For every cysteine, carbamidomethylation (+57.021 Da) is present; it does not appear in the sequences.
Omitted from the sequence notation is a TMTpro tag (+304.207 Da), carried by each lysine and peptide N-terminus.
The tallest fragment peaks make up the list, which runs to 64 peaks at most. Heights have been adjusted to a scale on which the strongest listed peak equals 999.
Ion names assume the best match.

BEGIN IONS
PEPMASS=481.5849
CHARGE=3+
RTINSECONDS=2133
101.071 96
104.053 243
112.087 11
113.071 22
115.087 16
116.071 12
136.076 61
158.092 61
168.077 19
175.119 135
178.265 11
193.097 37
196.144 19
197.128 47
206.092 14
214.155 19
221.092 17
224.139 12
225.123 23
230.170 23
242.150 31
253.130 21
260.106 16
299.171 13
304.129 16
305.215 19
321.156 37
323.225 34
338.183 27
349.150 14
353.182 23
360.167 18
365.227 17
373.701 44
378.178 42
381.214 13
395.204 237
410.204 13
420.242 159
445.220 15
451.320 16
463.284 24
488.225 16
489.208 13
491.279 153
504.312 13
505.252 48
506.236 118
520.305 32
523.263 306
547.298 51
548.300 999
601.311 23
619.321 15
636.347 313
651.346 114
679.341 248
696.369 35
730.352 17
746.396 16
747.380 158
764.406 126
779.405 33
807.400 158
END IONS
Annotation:
- imm. Q, 101.071
- imm. M, 104.053
- imm. R-NH3, 112.087
- imm. Y, 136.076
- y1-NH3, 158.092
- y1, 175.119
- int. GY-CO, 193.097
- int. QL-CO, 214.155
- int. GY, 221.092
- int. QL, 242.150
- int. MQ, 260.106
- int. LQG, 299.171
- whole tag, 305.215
- y2-NH3, 321.156
- y2, 338.183
- int. QGY, 349.150
- y3-NH3, 378.178
- y3, 395.204
- b1, 420.242
- a2, 463.284
- b2, 491.279
- y4-H2O, 505.252
- y4-NH3, 506.236
- a3, 520.305
- y4, 523.263
- b3, 548.300
- y5-NH3, 619.321
- y5, 636.347
- a4, 651.346
- b4, 679.341
- y6-NH3, 747.380
- y6, 764.406
- a5, 779.405
- b5, 807.400
Putative peptide: DAGMQLQGYR [high]
Modifications: only the fixed ones; Formula: C55[13C]7H100N16[15N]2O19S; Monoisotopic mass: 1441.7308 Da; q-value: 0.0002; Protein: Aspartate aminotransferase, mitochondrial (Got2, P05202); Species: Mus musculus; Precursor neutral mass: 1441.733 Da; Order taken from the database: none

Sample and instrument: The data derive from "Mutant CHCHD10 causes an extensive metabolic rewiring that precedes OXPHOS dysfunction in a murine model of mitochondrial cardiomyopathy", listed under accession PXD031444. The biological source of the sample is Mus musculus. Conditions of this sample: material: heart. Enzyme: trypsin. Spectra were recorded on Orbitrap Fusion Lumos using HCD fragmentation.